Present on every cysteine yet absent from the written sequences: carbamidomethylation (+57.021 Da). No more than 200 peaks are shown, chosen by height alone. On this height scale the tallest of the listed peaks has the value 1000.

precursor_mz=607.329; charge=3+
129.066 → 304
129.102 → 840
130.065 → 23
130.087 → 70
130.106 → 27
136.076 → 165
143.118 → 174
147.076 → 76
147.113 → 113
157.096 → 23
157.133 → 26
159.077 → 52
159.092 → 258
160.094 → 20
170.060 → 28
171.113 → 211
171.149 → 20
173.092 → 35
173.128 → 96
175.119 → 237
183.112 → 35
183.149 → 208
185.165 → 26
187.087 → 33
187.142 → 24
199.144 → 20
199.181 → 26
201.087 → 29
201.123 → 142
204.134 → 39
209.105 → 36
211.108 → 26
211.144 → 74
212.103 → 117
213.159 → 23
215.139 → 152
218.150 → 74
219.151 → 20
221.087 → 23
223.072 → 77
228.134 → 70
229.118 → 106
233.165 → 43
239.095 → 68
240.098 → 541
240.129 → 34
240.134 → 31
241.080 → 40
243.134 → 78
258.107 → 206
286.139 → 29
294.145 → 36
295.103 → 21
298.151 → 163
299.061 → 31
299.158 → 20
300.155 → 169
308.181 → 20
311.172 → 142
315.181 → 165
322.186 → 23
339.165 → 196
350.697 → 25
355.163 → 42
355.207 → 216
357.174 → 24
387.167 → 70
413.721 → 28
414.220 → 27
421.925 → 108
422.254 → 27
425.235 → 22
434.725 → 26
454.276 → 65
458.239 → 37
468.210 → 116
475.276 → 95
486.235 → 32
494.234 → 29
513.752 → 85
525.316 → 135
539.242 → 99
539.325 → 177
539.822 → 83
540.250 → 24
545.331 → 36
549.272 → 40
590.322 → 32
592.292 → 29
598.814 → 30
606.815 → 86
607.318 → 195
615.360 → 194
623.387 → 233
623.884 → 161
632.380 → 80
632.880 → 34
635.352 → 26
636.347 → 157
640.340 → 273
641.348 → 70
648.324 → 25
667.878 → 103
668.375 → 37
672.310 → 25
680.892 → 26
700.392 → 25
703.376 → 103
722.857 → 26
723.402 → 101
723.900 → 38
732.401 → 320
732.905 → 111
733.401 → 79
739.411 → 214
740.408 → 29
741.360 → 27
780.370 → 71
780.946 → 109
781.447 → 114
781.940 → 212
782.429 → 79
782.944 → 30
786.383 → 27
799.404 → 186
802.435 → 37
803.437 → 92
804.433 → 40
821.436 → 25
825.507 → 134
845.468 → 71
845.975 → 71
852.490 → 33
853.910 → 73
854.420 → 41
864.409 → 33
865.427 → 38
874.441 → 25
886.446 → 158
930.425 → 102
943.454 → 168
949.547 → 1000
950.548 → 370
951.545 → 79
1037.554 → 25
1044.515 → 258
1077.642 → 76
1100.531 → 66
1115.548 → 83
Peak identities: 147.113 (y_1); 218.150 (y_2); 355.207 (y_3); 454.276 (y_4); 525.316 (y_5); 640.340 (y_6); 739.411 (y_7); 852.490 (y_8); 949.547 (y_9); 475.276 (y_9 2+); 1077.642 (y_10); 539.325 (y_10 2+); 667.878 (y_12 2+); 732.401 (y_13 2+); 781.940 (y_14 2+); 258.107 (b_2); 357.174 (b_3); 648.324 (b_11 2+); 129.102 (y_1-H2O); 130.087 (y_1-NH3); 201.123 (y_2-NH3); 723.402 (y_13-H2O 2+); 240.098 (b_2-H2O); 241.080 (b_2-NH3); 339.165 (b_3-H2O); 468.210 (b_4-H2O); 539.242 (b_5-H2O); 286.139 (int. VDA); 300.155 (int. VEA); 387.167 (int. EAW); 486.235 (int. VEAW); 159.092 (imm W); 130.106 (y_1-H2O 13C); 160.094 (imm W 13C); 219.151 (y_2 13C); 539.822 (y_10 2+ 13C); 540.250 (b_5-H2O 13C); 641.348 (y_6 13C); 668.375 (y_12 2+ 13C); 723.900 (y_13-H2O 2+ 13C); 732.905 (y_13 2+ 13C); 733.401 (y_13 2+ 13C2); 740.408 (y_7 13C); 950.548 (y_9 13C); 951.545 (y_9 13C2)
Suggested sequence: EQVEAWKPIVDAVHAK
Assignment confidence: 0.99
Elemental formula: C83H130N22O24
Theoretical neutral mass: 1818.9628 Da
Matched intensity: 48%
Backbone bonds with an ion: 13 of 15
Stretches of unproven order: E1-Q2, A5-W6

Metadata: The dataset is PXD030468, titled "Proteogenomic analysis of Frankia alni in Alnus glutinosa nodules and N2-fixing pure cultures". The protein sample was treated with trypsin for digestion. Spectra from Q Exactive HF.